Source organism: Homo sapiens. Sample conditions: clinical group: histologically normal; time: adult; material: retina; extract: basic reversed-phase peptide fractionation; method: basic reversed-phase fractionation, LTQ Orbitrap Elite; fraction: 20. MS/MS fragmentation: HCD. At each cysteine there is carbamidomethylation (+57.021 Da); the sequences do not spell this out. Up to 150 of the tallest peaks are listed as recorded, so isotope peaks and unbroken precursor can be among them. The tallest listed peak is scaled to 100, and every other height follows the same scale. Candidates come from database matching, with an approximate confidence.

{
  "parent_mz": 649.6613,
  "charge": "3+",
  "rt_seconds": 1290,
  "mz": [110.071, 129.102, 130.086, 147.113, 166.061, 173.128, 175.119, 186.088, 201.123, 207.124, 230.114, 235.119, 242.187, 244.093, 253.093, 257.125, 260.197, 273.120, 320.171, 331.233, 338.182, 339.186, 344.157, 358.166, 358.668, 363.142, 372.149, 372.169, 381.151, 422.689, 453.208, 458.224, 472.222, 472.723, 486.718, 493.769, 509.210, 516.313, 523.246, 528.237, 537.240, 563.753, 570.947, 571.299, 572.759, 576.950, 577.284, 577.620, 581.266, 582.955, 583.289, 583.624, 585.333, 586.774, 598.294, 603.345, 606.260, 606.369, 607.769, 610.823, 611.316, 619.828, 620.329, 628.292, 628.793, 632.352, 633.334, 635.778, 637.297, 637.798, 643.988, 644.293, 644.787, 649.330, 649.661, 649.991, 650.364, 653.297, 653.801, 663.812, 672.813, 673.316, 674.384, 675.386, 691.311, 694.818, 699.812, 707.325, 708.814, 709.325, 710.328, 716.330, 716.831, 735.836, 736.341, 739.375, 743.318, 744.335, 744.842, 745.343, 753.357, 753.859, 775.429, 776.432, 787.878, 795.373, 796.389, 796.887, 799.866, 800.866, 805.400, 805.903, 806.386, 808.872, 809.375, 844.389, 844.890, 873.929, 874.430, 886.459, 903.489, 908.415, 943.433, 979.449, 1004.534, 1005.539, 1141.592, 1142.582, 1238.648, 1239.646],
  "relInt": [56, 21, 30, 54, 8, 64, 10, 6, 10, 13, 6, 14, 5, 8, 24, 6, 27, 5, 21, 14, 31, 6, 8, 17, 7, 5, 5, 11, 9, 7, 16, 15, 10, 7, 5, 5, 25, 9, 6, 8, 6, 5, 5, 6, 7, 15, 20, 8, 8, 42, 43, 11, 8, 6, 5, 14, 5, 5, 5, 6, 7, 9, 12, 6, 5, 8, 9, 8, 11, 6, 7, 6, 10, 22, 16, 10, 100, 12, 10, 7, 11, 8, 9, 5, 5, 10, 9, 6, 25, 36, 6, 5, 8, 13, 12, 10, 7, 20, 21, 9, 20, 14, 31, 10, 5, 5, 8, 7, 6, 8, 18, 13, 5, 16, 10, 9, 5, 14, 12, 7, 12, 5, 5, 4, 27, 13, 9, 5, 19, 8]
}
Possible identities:
* SLHDQQPHTQTASGQALK (very strong)
Precursor mass error: +0.8 ppm; Cleavages seen: 16 of 17; From protein: Tumor necrosis factor receptor superfamily member 16 (NGFR, P08138); Neutral mass: 1945.962 Da; Residues whose order the peaks leave open: S1-L2
Explained peaks: imm. H 110.071 | y1-18 129.102 | y1-17 130.086 | y1 147.113 | a2 173.128 | int GQ 186.088 | b2 201.123 | int PH-28 207.124 | int TQ 230.114 | int PH 235.119 | y2-18 242.187 | int DQ 244.093 | int HD 253.093 | int QQ 257.125 | y2 260.197 | int SGQ 273.120 | b3-18 320.171 | y3 331.233 | b3 338.182 | b3 M+1 339.186 | int ASGQ 344.157 | int DQQ 372.149 | int HDQ 381.151 | b4 453.208 | b8^2 472.222 | b8^2 M+1 472.723 | y10-18^2 493.769 | int HDQQ 509.210 | y5 516.313 | y11^2 571.299 | b5 581.266 | y16^3 582.955 | y16^3 M+1 583.289 | y16^3 M+2 583.624 | y6-18 585.333 | b10^2 586.774 | y6 603.345 | y12-18^2 610.823 | y12-17^2 611.316 | y12^2 619.828 | y12^2 M+1 620.329 | b11-18^2 628.292 | b11-18^2 M+1 628.793 | b11^2 637.297 | b11^2 M+1 637.798 | p-17^3 643.988 | p^3 649.661 | p^3 M+1 649.991 | b12-18^2 663.812 | b12^2 672.813 | b12^2 M+1 673.316 | y7 674.384 | y7 M+1 675.386 | b6-18 691.311 | b13-18^2 707.325 | b6 709.325 | b6 M+1 710.328 | b13^2 716.330 | b13^2 M+1 716.831 | b14-18^2 735.836 | b14-18^2 M+1 736.341 | y14-17^2 739.375 | b14^2 744.842 | b14^2 M+1 745.343 | y8 775.429 | y8 M+1 776.432 | y15-18^2 796.389 | y15-18^2 M+1 796.887 | b15-18^2 799.866 | y15^2 805.400 | y15^2 M+1 805.903 | b7 806.386 | b15^2 808.872 | b15^2 M+1 809.375 | b16^2 844.389 | b16^2 M+1 844.890 | y16^2 873.929 | y16^2 M+1 874.430 | y9-17 886.459 | y9 903.489 | b8 943.433 | y10 1004.534 | y10 M+1 1005.539 | y11 1141.592 | y12 1238.648 | y12 M+1 1239.646